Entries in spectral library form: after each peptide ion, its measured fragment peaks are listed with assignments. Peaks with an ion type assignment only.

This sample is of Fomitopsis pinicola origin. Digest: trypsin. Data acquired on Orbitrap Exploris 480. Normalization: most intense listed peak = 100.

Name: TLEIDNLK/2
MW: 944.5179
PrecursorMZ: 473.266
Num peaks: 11
129.102 21 y1-H2O
130.086 4 y1-NH3
147.113 7 y1
187.144 100 a2
197.128 7 b2-H2O
215.138 20 b2
374.240 8 y3
489.272 6 y4
602.350 15 y5
713.386 4 y6-H2O
731.390 30 y6
Confidence: 0.99

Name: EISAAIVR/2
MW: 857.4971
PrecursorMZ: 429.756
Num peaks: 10
175.119 30 y1
215.139 89 a2
225.123 11 b2-H2O
257.161 10 y2-NH3
274.187 24 y2
312.154 18 b3-H2O
387.270 24 y3
458.308 53 y4
529.346 25 y5
616.380 100 y6
Confidence: 0.99

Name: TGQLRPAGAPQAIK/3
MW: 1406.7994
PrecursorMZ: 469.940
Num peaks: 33
129.102 48 y1-H2O
130.086 42 y1-NH3
131.081 67 a2
141.066 12 b2-H2O
141.103 8 int PA-CO
147.113 92 y1
158.093 6 int GQ-CO
159.077 67 b2
169.098 5 int PA
186.088 11 int GQ
226.118 45 int PQ
242.185 5 y2-H2O
260.197 34 y2
270.193 6 int LR
278.677 33 y5++
287.135 16 b3
297.156 39 int APQ
331.234 24 y3
410.242 10 int PQAI
426.740 8 b9++
455.272 14 int GQLR
459.295 8 y4
504.802 24 y10++
530.289 5 b11-H2O++
556.342 66 y5
561.342 63 y11++
616.859 22 y12-NH3++
625.375 58 y12++
645.371 20 y13-NH3++
653.883 100 y13++
684.404 15 y7
781.430 12 b8
852.486 45 y9
Confidence: 0.99

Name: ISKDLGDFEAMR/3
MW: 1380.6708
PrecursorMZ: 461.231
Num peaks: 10
120.081 100 imm. F
175.119 42 y1
377.196 54 y3
444.244 17 b4
506.239 45 y4
653.306 21 y5
825.361 22 y7
938.447 16 y8
1053.467 21 y9
1054.475 23 y9 isotope
Confidence: 0.99